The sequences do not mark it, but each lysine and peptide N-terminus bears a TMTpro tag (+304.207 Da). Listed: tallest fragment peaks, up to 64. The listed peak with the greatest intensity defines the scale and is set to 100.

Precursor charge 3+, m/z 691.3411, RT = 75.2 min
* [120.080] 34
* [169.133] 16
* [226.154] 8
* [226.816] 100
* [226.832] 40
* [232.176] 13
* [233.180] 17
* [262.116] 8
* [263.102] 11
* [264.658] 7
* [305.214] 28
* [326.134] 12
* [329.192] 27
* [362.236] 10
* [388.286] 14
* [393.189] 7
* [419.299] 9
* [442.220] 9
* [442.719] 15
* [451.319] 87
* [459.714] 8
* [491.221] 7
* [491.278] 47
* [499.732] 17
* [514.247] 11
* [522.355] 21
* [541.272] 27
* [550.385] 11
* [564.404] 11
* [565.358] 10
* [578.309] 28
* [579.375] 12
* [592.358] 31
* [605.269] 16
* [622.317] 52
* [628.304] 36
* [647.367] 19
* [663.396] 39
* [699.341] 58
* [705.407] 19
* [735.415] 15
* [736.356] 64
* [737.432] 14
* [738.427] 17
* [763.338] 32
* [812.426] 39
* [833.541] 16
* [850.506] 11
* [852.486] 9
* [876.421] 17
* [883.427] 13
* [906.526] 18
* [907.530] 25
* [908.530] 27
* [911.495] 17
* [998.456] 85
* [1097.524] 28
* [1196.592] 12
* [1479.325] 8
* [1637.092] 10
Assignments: imm(F) at 120.080; whole tag at 305.214; y3-CH4SO at 329.192; b1 at 362.236; y3 at 393.189; b2 at 491.278; y5-CH4SO at 541.272; y5 at 605.269; b3 at 622.317; y6-CH4SO at 628.304; y7-CH4SO at 699.341; b4 at 736.356; y7 at 763.338; y8-CH4SO at 812.426; y8 at 876.421; b5 at 883.427; y9-CH4SO at 911.495; b6 at 998.456; b7 at 1097.524; b8 at 1196.592
Ranking:
  GEMNFDVVIASPDAM[+15.9949]R: almost certain
Modifications: oxidation on M15
Elemental formula: C82[13C]7H143N21[15N]2O29S2
Calculated monoisotopic mass: 2071.0039 Da
Precursor mass error: -1.2 ppm
Matched intensity: 45%
Backbone bonds with an ion: 11 of 15
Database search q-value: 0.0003
Order taken from the database: A10-S11, P12-D13, A14-R16

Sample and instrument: Digested with trypsin. The instrument was Orbitrap Fusion Lumos.